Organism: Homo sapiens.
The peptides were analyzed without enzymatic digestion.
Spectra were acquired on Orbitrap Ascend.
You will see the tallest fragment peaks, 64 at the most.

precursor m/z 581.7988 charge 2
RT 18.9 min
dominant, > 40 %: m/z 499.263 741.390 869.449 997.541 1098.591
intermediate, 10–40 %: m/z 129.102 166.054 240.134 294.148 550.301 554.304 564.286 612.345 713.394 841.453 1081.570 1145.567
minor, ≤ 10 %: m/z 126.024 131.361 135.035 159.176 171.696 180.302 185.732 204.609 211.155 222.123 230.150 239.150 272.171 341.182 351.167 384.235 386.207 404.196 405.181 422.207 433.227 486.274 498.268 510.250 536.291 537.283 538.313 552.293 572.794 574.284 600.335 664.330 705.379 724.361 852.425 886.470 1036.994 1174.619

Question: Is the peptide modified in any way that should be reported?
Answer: The answer is yes: oxidation on M9.

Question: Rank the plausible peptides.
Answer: RVQDLEQKM[+15.9949] (99%)

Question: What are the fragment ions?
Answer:
- 869.449: b7
- 741.390: b6
- 997.541: b8
- 499.263: b4
- 612.345: b5
- 166.054: y1
- 294.148: y2
- 841.453: a7
- 713.394: a6
- 239.150: b2-NH3
- 664.330: y5
- 572.794: precursor-H2O++
- 852.425: b7-NH3
- 384.235: b3
- 404.196: y3-H2O
- 724.361: b6-NH3
- 422.207: y3
- 405.181: y3-NH3
- 600.335: y5-CH4SO
- 230.150: y2-CH4SO